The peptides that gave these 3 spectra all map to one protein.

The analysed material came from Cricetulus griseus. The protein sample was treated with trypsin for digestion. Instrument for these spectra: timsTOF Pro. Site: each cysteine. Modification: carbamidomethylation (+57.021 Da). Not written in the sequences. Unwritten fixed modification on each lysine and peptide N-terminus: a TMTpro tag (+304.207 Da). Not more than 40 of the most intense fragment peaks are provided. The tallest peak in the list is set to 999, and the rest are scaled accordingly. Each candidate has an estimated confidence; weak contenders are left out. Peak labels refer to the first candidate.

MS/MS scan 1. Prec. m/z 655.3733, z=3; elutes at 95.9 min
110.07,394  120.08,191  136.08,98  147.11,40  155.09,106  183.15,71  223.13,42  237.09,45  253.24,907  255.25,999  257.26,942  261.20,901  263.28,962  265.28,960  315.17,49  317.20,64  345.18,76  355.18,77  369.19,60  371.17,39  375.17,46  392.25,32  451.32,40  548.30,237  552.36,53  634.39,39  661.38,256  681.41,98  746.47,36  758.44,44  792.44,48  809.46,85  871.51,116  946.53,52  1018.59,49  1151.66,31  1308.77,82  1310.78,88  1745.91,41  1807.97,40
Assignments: 451.32 = y(1), 552.36 = y(2), 681.41 = y(3), 809.46 = y(4), 946.53 = y(5), 548.30 = b(2), 661.38 = b(3), 758.44 = b(4), 871.51 = b(5), 1018.59 = b(6), 792.44 = y(4)-NH3, 110.07 = Imm-H, 120.08 = Imm-F
ID: QDIPLFHQETK
Estimated probability: 0.99

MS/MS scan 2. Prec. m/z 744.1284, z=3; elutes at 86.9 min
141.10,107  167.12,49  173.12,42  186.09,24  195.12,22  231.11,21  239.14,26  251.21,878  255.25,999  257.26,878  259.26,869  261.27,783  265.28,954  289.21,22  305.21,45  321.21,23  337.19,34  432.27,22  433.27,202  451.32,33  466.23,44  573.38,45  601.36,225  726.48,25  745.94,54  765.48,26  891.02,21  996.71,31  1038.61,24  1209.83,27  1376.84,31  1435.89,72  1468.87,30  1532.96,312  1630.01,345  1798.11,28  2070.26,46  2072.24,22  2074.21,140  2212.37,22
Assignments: 451.32 = y(1), 996.71 = y(3), 1209.83 = y(6), 1435.89 = y(8), 1532.96 = y(9), 1630.01 = y(10), 1798.11 = y(12), 433.27 = b(1), 601.36 = b(3), 573.38 = a(3), 305.21 = tag ion
ID: QPAPPPEAAALKK
Estimated probability: 0.99

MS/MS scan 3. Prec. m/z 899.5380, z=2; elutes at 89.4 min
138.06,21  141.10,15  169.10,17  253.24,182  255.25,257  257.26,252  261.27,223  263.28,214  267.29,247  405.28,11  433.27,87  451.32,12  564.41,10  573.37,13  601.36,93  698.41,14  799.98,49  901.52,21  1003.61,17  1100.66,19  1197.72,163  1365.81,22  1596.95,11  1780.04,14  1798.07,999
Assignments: 451.32 = y(1), 564.41 = y(2), 1003.61 = y(7), 1100.66 = y(8), 1197.72 = y(9), 1365.81 = y(11), 433.27 = b(1), 601.36 = b(3), 698.41 = b(4), 405.28 = a(1), 573.37 = a(3), 1798.07 = precursor
ID: QPAPPPEAAALK
Estimated probability: 0.99

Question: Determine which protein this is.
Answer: Kinectin 1 (Ktn1, A0A8C2MDD5).

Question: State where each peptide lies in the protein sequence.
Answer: QPAPPPEAAALK (151-162), QPAPPPEAAALKK (151-163), QDIPLFHQETK (191-201).

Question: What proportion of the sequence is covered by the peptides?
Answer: Coverage = 24/1350 residues = 2%.